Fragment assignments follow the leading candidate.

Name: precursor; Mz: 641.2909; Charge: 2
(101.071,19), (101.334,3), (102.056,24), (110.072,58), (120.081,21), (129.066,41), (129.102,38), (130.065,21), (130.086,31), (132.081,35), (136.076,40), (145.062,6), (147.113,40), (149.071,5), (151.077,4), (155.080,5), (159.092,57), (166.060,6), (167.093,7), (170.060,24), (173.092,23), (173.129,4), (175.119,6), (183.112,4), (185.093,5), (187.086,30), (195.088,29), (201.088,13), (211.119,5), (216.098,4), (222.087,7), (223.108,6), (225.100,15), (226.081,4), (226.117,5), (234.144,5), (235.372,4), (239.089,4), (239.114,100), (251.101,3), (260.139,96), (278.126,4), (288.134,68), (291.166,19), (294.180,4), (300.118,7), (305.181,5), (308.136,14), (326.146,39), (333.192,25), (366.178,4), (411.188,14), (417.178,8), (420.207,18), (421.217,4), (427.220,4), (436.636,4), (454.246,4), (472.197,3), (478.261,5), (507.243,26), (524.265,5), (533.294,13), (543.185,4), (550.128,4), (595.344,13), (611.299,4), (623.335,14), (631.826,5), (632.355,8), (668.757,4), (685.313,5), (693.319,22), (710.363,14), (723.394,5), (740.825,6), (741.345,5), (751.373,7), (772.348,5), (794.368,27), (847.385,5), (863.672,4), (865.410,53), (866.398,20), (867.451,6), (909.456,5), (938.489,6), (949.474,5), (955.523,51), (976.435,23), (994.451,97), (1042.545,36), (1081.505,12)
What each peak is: y1 (147.113), y2 (234.144), y3 (291.166), y4 (420.207), y5 (507.243), y6 (693.319), y7 (794.368), y8 (865.410), y9 (994.451), b2 (288.134), b3 (417.178), y1-H2O (129.102), y1-NH3 (130.086), y8-H2O (847.385), y9-H2O (976.435), a2 (260.139), Imm-E (102.056), Imm-W (159.092)
Candidate peptides:
* TWEATWSEGSK: very strong
PTMs: none
Chemical formula: C57H80N14O20
Precursor error: -0.1 ppm
Backbone bonds with an ion: 9 of 10
Source protein: LIM domain only protein 7 (LMO7, Q8WWI1)
Precursor neutral mass: 1280.567 Da
Residues whose order the peaks leave open: T1-W2

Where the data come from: Sample: Homo sapiens. Sample details: method: Q Exactive, LC-MS/MS. Fragmentation mode: HCD.